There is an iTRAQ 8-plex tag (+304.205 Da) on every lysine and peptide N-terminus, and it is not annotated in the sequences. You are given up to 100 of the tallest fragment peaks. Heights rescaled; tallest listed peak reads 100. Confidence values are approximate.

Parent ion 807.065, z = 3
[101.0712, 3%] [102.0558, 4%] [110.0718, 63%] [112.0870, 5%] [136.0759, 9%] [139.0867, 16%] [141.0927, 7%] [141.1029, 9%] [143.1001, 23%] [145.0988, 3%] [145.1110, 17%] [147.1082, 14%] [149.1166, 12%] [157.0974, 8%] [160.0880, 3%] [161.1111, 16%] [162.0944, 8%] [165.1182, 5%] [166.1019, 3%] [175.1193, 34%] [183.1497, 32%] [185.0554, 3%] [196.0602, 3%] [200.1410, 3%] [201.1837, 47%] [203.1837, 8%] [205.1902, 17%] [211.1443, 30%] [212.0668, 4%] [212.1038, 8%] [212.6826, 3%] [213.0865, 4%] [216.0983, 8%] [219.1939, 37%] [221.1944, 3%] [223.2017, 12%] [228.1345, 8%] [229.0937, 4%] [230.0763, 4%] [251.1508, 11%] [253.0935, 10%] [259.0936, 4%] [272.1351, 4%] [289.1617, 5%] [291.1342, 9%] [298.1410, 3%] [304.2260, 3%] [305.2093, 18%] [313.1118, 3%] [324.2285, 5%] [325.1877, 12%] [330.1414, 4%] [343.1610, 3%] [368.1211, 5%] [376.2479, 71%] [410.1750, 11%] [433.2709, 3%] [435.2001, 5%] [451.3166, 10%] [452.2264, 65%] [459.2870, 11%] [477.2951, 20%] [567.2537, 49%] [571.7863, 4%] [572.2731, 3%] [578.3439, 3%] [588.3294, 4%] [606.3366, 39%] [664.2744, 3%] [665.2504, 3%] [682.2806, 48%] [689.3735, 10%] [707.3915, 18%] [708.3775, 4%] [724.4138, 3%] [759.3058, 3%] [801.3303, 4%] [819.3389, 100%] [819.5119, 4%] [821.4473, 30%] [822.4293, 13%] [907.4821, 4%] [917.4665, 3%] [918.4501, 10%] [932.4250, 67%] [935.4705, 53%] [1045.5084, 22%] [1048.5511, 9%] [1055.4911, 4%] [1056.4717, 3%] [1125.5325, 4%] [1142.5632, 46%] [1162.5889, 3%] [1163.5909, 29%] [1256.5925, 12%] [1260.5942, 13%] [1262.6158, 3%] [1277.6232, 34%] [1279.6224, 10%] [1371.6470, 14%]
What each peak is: 819.3389 -> y6, 376.2479 -> b1, 932.4250 -> y7, 452.2264 -> y3, 110.0718 -> imm. H, 935.4705 -> b6, 567.2537 -> y4, 682.2806 -> y5, 1142.5632 -> y9, 606.3366 -> b3, 1277.6232 -> b9, 175.1193 -> y1, 183.1497 -> internal PL-28, 211.1443 -> internal PL, 1163.5909 -> b8, 1045.5084 -> y8, 477.2951 -> b2, 707.3915 -> b4, 1371.6470 -> y11, 1260.5942 -> b9-17, 1256.5925 -> y10, 325.1877 -> internal NPL, 251.1508 -> internal LH, 459.2870 -> b2-18, 410.1750 -> y6^2, 689.3735 -> b4-18, 918.4501 -> b6-17, 253.0935 -> internal HD, 136.0759 -> imm. Y, 1048.5511 -> b7, 216.0983 -> internal TN, 228.1345 -> internal NL, 212.1038 -> internal NP, 289.1617 -> y2, 324.2285 -> internal PLL, 368.1211 -> internal HDD, 435.2001 -> y3-17, 112.0870 -> imm. R-17, 907.4821 -> a6, 229.0937 -> internal NN, 272.1351 -> y2-17, 571.7863 -> y9^2, 230.0763 -> internal DN, 330.1414 -> internal TNN, 801.3303 -> y6-18, 588.3294 -> b3-18, 102.0558 -> imm. E, 1125.5325 -> y9-17, 343.1610 -> internal NLD, 200.1410 -> internal NL-28, 665.2504 -> y5-17, 578.3439 -> a3, 664.2744 -> y5-18, 917.4665 -> b6-18
Peptide call: ATETNNLDNPLLHDDYNR
Conf.: 0.99
Modified residues: only the fixed ones | Formula: C95[13C]7H159N30[15N]O37 | Theoretical neutral mass: 2418.1718 Da | Organism: Acanthochromis polyacanthus | Order not fixed by the main ion series: none

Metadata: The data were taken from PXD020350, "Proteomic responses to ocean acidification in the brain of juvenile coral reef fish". This one is from Acanthochromis polyacanthus. Sample conditions: material: whole brain; time: juvenile, 5 weeks old; extract: protein, tryptic peptides, SCX fractionated; mixed channels: control and elevated CO2 (short-term, long-term, inter-generational) for sensitive and tolerant parental phenotypes. The digestion used trypsin. Run on Q Exactive HF.